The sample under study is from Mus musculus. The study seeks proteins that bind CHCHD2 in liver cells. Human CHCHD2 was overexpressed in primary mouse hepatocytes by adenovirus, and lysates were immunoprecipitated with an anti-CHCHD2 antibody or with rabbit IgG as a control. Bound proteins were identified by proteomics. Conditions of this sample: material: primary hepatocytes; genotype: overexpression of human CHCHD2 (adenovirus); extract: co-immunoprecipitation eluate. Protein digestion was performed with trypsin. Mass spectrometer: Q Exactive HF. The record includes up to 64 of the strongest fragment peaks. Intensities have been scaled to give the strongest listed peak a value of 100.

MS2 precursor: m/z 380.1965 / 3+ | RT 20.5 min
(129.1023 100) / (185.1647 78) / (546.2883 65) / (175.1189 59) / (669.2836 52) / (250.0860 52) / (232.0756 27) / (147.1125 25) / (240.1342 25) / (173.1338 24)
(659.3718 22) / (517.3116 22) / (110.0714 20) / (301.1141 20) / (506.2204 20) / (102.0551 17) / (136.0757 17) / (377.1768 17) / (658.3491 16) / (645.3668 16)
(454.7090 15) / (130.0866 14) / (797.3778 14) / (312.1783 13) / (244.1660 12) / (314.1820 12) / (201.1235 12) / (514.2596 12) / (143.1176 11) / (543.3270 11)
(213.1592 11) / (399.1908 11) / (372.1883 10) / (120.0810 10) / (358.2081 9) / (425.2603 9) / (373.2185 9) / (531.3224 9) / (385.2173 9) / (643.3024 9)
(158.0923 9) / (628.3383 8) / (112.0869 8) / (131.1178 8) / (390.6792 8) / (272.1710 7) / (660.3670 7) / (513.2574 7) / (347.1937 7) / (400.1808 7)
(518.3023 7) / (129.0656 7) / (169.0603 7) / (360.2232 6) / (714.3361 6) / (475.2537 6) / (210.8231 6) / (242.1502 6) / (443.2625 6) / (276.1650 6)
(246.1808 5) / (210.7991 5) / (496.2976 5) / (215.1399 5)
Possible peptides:
* LVEKYESDR (confidence 0.99)
Mods: none | Molecular formula: C49H79N13O18 | Calculated monoisotopic mass: 1137.5666 Da | Precursor error: +0.9 ppm | Source protein: Protein disulfide-isomerase A5 (Pdia5, Q921X9) | Residues: 482-490 | Taxon: Mus musculus
Peak annotations:
(129.1023 100) "unknown" / (185.1647 78) "a2+" / (546.2883 65) "unknown" / (175.1189 59) "y1+" / (669.2836 52) "y5+" / (250.0860 52) "unknown" / (232.0756 27) "unknown" / (147.1125 25) "unknown" / (240.1342 25) "unknown" / (173.1338 24) "unknown"
(659.3718 22) "unknown" / (517.3116 22) "unknown" / (110.0714 20) "unknown" / (301.1141 20) "unknown" / (506.2204 20) "y4+" / (102.0551 17) "imm. E" / (136.0757 17) "imm. Y" / (377.1768 17) "y3+" / (658.3491 16) "unknown" / (645.3668 16) "unknown"
(454.7090 15) "y7-H2O++" / (130.0866 14) "unknown" / (797.3778 14) "y6+" / (312.1783 13) "unknown" / (244.1660 12) "unknown" / (314.1820 12) "unknown" / (201.1235 12) "unknown" / (514.2596 12) "unknown" / (143.1176 11) "unknown" / (543.3270 11) "unknown"
(213.1592 11) "b2+" / (399.1908 11) "y6++" / (372.1883 10) "unknown" / (120.0810 10) "unknown" / (358.2081 9) "unknown" / (425.2603 9) "unknown" / (373.2185 9) "unknown" / (531.3224 9) "unknown" / (385.2173 9) "unknown" / (643.3024 9) "unknown"
(158.0923 9) "y1-NH3+" / (628.3383 8) "unknown" / (112.0869 8) "imm. R-NH3" / (131.1178 8) "unknown" / (390.6792 8) "y6-NH3++" / (272.1710 7) "unknown" / (660.3670 7) "unknown" / (513.2574 7) "unknown" / (347.1937 7) "unknown" / (400.1808 7) "unknown"
(518.3023 7) "unknown" / (129.0656 7) "unknown" / (169.0603 7) "unknown" / (360.2232 6) "unknown" / (714.3361 6) "unknown" / (475.2537 6) "unknown" / (210.8231 6) "unknown" / (242.1502 6) "unknown" / (443.2625 6) "unknown" / (276.1650 6) "unknown"
(246.1808 5) "unknown" / (210.7991 5) "unknown" / (496.2976 5) "unknown" / (215.1399 5) "unknown"